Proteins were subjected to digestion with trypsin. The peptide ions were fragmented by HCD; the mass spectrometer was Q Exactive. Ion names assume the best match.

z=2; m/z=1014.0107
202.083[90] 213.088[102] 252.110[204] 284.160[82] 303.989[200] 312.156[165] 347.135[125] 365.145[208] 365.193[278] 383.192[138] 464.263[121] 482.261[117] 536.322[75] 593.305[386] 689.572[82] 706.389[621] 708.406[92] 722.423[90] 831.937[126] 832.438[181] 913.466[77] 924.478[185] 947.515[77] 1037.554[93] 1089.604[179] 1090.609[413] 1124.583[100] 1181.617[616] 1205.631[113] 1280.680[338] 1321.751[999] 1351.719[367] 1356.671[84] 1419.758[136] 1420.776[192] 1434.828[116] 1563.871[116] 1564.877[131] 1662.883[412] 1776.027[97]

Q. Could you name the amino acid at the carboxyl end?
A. Arginine (R)

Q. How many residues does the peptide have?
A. Residue count: 19.

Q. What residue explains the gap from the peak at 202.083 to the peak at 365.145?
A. The peaks are 163.062 apart, matching tyrosine (Y) with residue mass 163.063.

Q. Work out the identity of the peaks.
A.
| m/z | ion |
|---|---|
| 202.083 | b2 |
| 312.156 | int(PDV) |
| 347.135 | b3-H2O |
| 365.145 | b3 |
| 383.192 | int(PDVA) |
| 482.261 | int(PDVAV) |
| 536.322 | y4 |
| 722.423 | y6 |
| 831.937 | y16 2+ |
| 832.438 | y16 2+ isotope |
| 913.466 | y17 2+ |
| 924.478 | y8 |
| 1037.554 | y9 |
| 1124.583 | y10 |
| 1181.617 | y11 |
| 1280.680 | y12 |
| 1351.719 | y13 |
| 1662.883 | y16 |

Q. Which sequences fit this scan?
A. NSYPDVAVGSLSDSVTIFR [very high]

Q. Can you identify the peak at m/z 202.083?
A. That peak, m/z 202.083, is b2: the first 2 residues (NS), charge 1+.